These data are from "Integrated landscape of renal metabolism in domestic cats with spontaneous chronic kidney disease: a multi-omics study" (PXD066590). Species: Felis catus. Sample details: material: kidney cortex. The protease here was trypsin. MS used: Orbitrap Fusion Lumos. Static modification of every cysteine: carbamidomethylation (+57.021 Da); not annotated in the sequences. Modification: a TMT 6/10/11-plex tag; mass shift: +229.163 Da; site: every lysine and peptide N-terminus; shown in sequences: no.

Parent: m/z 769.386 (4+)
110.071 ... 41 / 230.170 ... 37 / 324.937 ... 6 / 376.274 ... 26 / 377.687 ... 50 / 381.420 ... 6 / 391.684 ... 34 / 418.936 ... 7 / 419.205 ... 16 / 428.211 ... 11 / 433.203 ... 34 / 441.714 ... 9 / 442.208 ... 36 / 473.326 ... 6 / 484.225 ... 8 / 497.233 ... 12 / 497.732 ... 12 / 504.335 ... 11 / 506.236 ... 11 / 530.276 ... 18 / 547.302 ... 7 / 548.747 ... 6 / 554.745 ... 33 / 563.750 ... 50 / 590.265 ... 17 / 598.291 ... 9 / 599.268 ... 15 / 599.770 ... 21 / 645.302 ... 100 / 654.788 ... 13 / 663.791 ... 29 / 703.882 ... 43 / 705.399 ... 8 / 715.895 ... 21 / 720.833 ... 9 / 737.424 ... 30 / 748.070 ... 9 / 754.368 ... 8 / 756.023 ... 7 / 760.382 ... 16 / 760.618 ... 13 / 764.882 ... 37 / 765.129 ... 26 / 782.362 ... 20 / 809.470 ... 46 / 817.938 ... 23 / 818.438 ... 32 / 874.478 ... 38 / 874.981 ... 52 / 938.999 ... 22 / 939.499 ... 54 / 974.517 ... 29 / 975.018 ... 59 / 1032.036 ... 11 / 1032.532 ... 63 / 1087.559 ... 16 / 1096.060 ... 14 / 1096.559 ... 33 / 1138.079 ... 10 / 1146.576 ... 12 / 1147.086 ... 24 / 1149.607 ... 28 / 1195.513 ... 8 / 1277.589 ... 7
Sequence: DGQDHTQDAELVETRPAGDGTFQK at M+1 (strong, 90%)
PTMs: only the fixed ones
Formula: C124[13C]8H207N35[15N]2O47
Theoretical neutral mass: 3072.5154 Da
Measured neutral mass: 3073.515 Da (M+1 peak)
Order not fixed by the main ion series: D1-Q3, V12-E13, T14-R15, P16-D19, G20-F22
Fragment ions: 110.071 is immonium H, 230.170 is cleaved tag, 376.274 is y(1), 391.684 is b(5)^2, 433.203 is b(6)-H2O^2, 442.208 is b(6)^2, 497.233 is b(7)-H2O^2, 497.732 is b(7)-H2O^2 iso1, 504.335 is y(2), 506.236 is b(7)^2, 530.276 is b(3), 554.745 is b(8)-H2O^2, 563.750 is b(8)^2, 590.265 is b(9)-H2O^2, 599.268 is b(9)^2, 599.770 is b(9)^2 iso1, 645.302 is b(4), 654.788 is b(10)-H2O^2, 663.791 is b(10)^2, 703.882 is y(11)^2, 754.368 is a(5), 764.882 is p-NH3^4, 765.129 is p-NH3^4 iso1, 782.362 is b(5), 809.470 is y(5), 817.938 is y(13)^2, 818.438 is y(13)^2 iso1, 874.478 is y(14)^2, 874.981 is y(14)^2 iso1, 938.999 is y(15)^2, 939.499 is y(15)^2 iso1, 974.517 is y(16)^2, 975.018 is y(16)^2 iso1, 1032.036 is y(17)^2, 1032.532 is y(17)^2 iso1, 1096.060 is y(18)^2, 1096.559 is y(18)^2 iso1, 1138.079 is y(19)-NH3^2, 1146.576 is y(19)^2, 1147.086 is y(19)^2 iso1, 1149.607 is y(9)